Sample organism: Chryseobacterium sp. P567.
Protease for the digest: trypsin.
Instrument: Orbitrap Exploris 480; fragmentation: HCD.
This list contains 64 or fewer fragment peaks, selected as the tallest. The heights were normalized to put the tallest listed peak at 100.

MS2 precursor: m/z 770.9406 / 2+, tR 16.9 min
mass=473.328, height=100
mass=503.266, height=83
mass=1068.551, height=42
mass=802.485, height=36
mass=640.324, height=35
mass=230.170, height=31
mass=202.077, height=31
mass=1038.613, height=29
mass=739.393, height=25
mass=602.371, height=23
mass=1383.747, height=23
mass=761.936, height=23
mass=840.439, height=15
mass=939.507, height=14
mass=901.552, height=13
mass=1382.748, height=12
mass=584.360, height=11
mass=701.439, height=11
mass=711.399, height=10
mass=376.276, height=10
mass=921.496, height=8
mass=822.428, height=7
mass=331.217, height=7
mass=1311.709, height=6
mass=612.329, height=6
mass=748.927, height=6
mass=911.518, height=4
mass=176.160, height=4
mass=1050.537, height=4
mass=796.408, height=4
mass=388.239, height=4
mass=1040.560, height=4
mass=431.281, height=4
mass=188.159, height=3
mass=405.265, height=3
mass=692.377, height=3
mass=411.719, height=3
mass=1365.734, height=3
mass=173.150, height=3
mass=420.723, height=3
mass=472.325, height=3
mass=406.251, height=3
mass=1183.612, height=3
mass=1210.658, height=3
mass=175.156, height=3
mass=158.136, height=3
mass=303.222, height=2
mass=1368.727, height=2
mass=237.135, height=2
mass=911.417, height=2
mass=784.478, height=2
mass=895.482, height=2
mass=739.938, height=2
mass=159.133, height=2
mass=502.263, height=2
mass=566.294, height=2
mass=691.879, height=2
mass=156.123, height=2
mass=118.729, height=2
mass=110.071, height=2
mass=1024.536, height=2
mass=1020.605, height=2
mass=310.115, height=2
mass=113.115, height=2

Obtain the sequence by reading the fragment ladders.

In neutral form, the 2+ precursor at m/z 770.9406 has a mass of 1539.867 Da.

y series, read from the C-terminus, beginning at water plus a proton (19.018):
y1 376.276: +357.258 = K(+229.16)
y2 473.328: +97.052 = P
y3 602.371: +129.043 = E
y4 701.439: +99.068 = V
y5 802.485: +101.046 = T
y6 901.552: +99.067 = V
y7 1038.613: +137.061 = H
y9 1210.658: +172.045 = a mass that would fit D + G
The whole peptide (MH+) lies 330.22 above the last y ion, matching T with the terminal +229.16

The b series is read from the N-terminus and starts from a proton (1.007):
b1 331.217: +330.210 = T with the terminal +229.16
b2 388.239: +57.022 = G
b3 503.266: +115.027 = D
b4 640.324: +137.058 = H
b5 739.393: +99.069 = V
b6 840.439: +101.046 = T
b7 939.507: +99.068 = V
b8 1068.551: +129.044 = E
Last b -> MH+ - H2O (whole peptide): 454.31 = a mass that would fit K(+229.16) + P

The peptide matched here is [+229.1629]-TGDHVTVEPK[+229.1629]; its mass is calculated as 1539.866 Da.

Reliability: 99%
Peak identities: H immonium (110.07), cleaved tag (230.17), internal HV (237.14), a1 (303.22), internal GDH (310.12), b1 (331.22), y1 (376.28), b2 (388.24), b6-H2O++ (411.72), b6++ (420.72), y2 (473.33), b3 (503.27), y3-H2O (584.36), y3 (602.37), a4 (612.33), b4 (640.32), y4 (701.44), a5 (711.40), b5 (739.39), precursor-H2O++ (761.94), y5-H2O (784.48), y5 (802.49), b6-H2O (822.43), b6 (840.44), y6 (901.55), a7 (911.52), b7-H2O (921.50), b7 (939.51), y7-H2O (1020.61), y7 (1038.61), a8 (1040.56), b8-H2O (1050.54), b8 (1068.55), y9 (1210.66)